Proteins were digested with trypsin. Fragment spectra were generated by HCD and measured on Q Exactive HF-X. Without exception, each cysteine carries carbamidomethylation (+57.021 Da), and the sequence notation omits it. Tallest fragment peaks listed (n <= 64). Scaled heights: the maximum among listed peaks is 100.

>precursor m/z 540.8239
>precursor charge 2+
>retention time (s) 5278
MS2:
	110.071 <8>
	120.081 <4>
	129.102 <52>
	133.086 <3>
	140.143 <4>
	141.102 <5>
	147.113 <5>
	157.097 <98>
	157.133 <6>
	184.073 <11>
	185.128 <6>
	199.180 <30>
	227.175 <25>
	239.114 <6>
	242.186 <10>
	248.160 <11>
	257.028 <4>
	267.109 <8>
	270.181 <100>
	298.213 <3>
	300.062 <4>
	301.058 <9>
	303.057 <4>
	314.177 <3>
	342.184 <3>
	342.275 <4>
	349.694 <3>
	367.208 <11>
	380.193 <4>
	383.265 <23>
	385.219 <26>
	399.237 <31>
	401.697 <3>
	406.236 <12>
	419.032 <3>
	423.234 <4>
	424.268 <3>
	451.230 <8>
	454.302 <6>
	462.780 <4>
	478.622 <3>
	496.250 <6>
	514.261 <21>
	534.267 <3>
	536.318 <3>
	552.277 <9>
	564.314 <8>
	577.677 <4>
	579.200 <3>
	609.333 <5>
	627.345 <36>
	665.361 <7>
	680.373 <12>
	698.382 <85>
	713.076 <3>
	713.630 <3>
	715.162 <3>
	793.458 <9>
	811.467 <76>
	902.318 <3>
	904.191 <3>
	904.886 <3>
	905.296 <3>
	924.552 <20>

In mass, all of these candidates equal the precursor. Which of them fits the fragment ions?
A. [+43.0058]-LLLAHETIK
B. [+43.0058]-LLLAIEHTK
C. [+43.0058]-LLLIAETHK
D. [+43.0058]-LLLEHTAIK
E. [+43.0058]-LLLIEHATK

Answer: B
Number of matched b and y ions: 13 for A, 16 for B, 12 for C, 10 for D and 11 for E.

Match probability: 90%
Assignments:
270.181  b_2
157.097  b_1
698.382  y_6
811.467  y_7
129.102  a_1
627.345  y_5
199.180  internal-LL-CO
385.219  y_3
227.175  internal-LL
383.265  b_3
514.261  y_4
924.552  y_8
680.373  y_6-H2O
406.236  y_7(2+)
367.208  y_3-H2O
248.160  y_2
242.186  a_2
793.458  y_7-H2O
267.109  internal-EH
451.230  internal-AIEH
110.071  imm. H
496.250  y_4-H2O
157.133  internal-LA-CO
239.114  internal-HT
454.302  b_4
185.128  internal-LA
147.113  y_1
609.333  y_5-H2O
462.780  y_8(2+)
380.193  internal-IEH
298.213  internal-LLA
314.177  y_5(2+)
349.694  y_6(2+)